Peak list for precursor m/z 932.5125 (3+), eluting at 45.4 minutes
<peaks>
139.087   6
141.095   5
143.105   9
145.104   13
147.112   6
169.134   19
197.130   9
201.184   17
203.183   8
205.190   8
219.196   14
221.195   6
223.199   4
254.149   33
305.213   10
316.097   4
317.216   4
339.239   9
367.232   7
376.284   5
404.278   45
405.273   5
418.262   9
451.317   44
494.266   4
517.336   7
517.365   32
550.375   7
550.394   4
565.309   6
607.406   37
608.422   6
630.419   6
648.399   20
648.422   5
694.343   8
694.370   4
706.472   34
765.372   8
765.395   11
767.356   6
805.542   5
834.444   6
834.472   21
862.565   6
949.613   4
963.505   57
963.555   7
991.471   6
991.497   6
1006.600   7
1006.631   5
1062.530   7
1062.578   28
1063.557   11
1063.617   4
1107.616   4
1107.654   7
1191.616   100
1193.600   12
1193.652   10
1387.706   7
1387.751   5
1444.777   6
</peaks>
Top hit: (itraq8)-VIMGEEVEPVGLMTGSGVVGVK(itraq8)
How sure: 0.90
Next best: nothing close
Modified residues: an iTRAQ 8-plex tag on the N-terminus and an iTRAQ 8-plex tag on K22; Intensity explained: 65%; Bond coverage: 18 of 21; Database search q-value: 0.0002; Source protein: Dihydroorotase (CAD, A0ABI7X9Q7); Protein positions: 1241-1262; Taxon: Felis catus; Observed mass: 2794.516 Da; Residues the ladder does not order: G4-E5, P9-V10, L12-M13
Fragment annotation:
<peaks>
139.087   6 "?"
141.095   5 "?"
143.105   9 "?"
145.104   13 "?"
147.112   6 "?"
169.134   19 "internal PV-CO"
197.130   9 "internal PV"
201.184   17 "?"
203.183   8 "?"
205.190   8 "?"
219.196   14 "?"
221.195   6 "?"
223.199   4 "?"
254.149   33 "internal PVG"
305.213   10 "intact tag"
316.097   4 "?"
317.216   4 "?"
339.239   9 "?"
367.232   7 "internal PVGL"
376.284   5 "a1"
404.278   45 "b1"
405.273   5 "?"
418.262   9 "?"
451.317   44 "y1"
494.266   4 "?"
517.336   7 "?"
517.365   32 "b2"
550.375   7 "?"
550.394   4 "y2"
565.309   6 "?"
607.406   37 "y3"
608.422   6 "?"
630.419   6 "?"
648.399   20 "b3"
648.422   5 "?"
694.343   8 "?"
694.370   4 "?"
706.472   34 "y4"
765.372   8 "?"
765.395   11 "?"
767.356   6 "?"
805.542   5 "y5"
834.444   6 "?"
834.472   21 "b5"
862.565   6 "y6"
949.613   4 "y7"
963.505   57 "b6"
963.555   7 "?"
991.471   6 "?"
991.497   6 "?"
1006.600   7 "?"
1006.631   5 "y8"
1062.530   7 "?"
1062.578   28 "b7"
1063.557   11 "?"
1063.617   4 "?"
1107.616   4 "?"
1107.654   7 "y9"
1191.616   100 "b8"
1193.600   12 "?"
1193.652   10 "?"
1387.706   7 "?"
1387.751   5 "b10"
1444.777   6 "b11"
</peaks>

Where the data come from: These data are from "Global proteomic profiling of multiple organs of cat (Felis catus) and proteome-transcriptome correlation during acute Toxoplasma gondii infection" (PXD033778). Source organism: Felis catus. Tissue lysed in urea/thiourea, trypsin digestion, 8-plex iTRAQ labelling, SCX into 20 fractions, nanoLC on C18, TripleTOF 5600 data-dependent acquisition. Conditions of this sample: time: 7 days post-infection. Proteolysis: trypsin. The mass spectrometer used for acquisition was TripleTOF 5600.